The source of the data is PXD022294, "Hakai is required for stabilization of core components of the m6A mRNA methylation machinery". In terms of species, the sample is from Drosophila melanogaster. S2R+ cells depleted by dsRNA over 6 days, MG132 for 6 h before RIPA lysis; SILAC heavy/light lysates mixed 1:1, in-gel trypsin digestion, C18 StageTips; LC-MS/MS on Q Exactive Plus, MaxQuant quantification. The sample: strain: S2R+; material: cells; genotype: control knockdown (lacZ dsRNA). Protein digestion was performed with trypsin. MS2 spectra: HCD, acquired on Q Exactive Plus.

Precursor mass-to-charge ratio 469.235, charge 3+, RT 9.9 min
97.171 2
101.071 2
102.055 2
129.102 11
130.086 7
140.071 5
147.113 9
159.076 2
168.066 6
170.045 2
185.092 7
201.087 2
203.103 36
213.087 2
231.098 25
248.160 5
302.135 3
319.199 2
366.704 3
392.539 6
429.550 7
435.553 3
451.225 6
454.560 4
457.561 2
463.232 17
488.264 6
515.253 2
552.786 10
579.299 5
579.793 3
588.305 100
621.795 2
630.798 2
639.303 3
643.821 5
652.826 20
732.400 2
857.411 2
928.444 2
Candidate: TEAEKDRQEATK
P(correct): 0.99
Calculated mass: 1404.6845 Da | Matched intensity: 84% | Precursor neutral mass: 1404.683 Da | Order not fixed by the main ion series: K5-D6, R7-E9
Peak labels:
101.071 → imm Q
102.055 → imm E
129.102 → y1-H2O
130.086 → y1-NH3
147.113 → y1
201.087 → EA internal
203.103 → a2
213.087 → b2-H2O
231.098 → b2
248.160 → y2
302.135 → b3
319.199 → y3
366.704 → y6++
392.539 → y10+++
435.553 → y11+++
463.232 → precursor-H2O+++
488.264 → y8++
552.786 → y9++
579.299 → y10-H2O++
579.793 → y10-NH3++
588.305 → y10++
643.821 → y11-H2O++
652.826 → y11++
732.400 → y6